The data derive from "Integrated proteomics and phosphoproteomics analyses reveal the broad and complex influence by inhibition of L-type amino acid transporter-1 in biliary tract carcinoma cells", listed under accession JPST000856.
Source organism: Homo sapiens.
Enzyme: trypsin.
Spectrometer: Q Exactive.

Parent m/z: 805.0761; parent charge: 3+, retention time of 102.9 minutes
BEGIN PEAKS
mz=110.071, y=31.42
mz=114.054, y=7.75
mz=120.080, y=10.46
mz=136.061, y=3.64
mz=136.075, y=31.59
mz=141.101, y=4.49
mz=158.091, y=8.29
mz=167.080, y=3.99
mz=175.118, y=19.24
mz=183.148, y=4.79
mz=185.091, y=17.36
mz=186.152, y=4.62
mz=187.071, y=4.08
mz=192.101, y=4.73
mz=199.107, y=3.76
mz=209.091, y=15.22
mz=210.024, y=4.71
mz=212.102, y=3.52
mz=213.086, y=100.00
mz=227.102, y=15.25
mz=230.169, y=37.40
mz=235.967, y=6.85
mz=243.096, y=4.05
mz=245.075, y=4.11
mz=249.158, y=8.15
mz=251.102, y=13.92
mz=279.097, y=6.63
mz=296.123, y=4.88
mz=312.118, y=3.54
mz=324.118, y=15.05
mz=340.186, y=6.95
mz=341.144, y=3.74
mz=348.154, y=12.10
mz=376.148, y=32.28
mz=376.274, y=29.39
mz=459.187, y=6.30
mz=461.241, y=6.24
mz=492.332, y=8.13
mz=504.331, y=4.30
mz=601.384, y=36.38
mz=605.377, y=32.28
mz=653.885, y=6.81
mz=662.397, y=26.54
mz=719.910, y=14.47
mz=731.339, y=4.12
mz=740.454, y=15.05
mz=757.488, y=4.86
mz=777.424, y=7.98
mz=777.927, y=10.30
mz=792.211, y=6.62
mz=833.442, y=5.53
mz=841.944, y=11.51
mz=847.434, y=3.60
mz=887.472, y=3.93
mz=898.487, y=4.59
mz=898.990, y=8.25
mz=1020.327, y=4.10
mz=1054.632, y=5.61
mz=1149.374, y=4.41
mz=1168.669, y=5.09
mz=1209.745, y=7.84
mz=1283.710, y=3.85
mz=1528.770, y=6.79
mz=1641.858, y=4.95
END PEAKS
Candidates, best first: {"(+42.01)-AEPDYIEDDNPELIRPQK(+229.16)": "99%"}
Modified residues: acetylation on the N-terminus and a TMT 6/10/11-plex tag on K18 | Precursor mass error: +2.2 ppm | Share of listed intensity explained: 46% | Neutral mass: 2412.206 Da | Residues the ladder does not order: P3-Y5, P11-E12
Matched peaks:
ion	m/z
whole tag	230.17
y3+	601.38
int. PDY	376.15
y8++	605.38
imm Y	136.08
y1+	376.27
y9++	662.40
y4-NH3+	740.45
y10++	719.91
y12++	841.94
y11++ isotope	777.93
y13++ isotope	898.99
y6++	492.33
y11++	777.42
y8+	1209.75
b1+	114.05
int. PEL	340.19
y9-NH3++	653.89
y4+	757.49
y13++	898.49
y2+	504.33
b2+	243.10
int. NPE	341.14